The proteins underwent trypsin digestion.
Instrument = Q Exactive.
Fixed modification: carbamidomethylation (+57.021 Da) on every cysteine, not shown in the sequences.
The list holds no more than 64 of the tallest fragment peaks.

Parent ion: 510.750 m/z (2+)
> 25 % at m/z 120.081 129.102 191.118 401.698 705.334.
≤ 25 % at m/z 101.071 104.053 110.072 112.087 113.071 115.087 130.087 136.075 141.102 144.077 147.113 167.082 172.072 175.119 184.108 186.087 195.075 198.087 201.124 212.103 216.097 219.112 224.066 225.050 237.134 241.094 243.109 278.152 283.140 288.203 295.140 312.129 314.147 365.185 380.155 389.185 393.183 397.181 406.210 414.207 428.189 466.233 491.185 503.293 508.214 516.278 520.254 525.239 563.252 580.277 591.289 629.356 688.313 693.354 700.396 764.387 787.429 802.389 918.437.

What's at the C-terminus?
K (lysine).

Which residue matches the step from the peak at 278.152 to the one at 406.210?
Delta = 128.058; match: glutamine (Q) (residue mass 128.059).

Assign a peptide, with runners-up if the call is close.
FAPNANQMK
How sure: 99%

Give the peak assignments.
immonium F	120.081
a2+	191.118
y6+	705.334
y1-H2O+	129.102
y7++	401.698
y7+	802.389
y5+	591.289
internal PN	212.103
y1+	147.113
y1-NH3+	130.087
y6-NH3+	688.313
y4+	520.254
y7-NH3++	393.183
b2+	219.112
internal PNAN	397.181
internal APN	283.140
internal PN-CO	184.108
internal PNANQ	525.239
internal NANQ	428.189
internal NQ	243.109
y3-NH3+	389.185
y2+	278.152
immonium M	104.053
immonium Q	101.071
internal ANQ	314.147
internal NA	186.087
y3+	406.210